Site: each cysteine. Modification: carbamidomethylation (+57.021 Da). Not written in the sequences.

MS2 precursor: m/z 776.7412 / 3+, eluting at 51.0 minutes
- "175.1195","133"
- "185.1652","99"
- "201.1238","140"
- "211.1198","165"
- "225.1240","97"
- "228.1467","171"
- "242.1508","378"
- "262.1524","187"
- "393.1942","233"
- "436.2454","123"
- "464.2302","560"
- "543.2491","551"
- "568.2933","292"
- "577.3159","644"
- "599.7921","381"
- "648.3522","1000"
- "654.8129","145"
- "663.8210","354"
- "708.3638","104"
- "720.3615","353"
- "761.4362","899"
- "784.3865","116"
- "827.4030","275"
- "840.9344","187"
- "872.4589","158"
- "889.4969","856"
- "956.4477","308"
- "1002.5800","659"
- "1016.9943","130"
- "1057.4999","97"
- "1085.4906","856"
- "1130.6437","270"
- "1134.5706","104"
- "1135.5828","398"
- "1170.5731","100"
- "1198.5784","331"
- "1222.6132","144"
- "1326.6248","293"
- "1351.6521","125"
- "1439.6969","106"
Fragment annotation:
ion	m/z
y1	175.12
y2	262.15
y3	393.19
y4	464.23
y5	577.32
y6	648.35
y7	761.44
y8	889.50
y9	1002.58
y10	1130.64
b2	228.15
b8	827.40
b9	956.45
b10	1085.49
b10^2	543.25
b11	1198.58
b11^2	599.79
b12	1326.62
b12^2	663.82
b13^2	720.36
b14^2	784.39
b15^2	840.93
y8-H2O^2	436.25
b2-NH3	211.12
b12-H2O^2	654.81
a10	1057.50
a11	1170.57
internal LQ	242.15
Candidates:
1. ARPQTSGEEELQLQLALAMSR	firm
Mods: none | Formula: C97H166N30O34S | Precursor error: +4.9 ppm | Precursor neutral mass: 2327.202 Da | Order not fixed by the main ion series: A1-R2, P3-E8

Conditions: Sample organism: Homo sapiens. Dissociation method: HCD.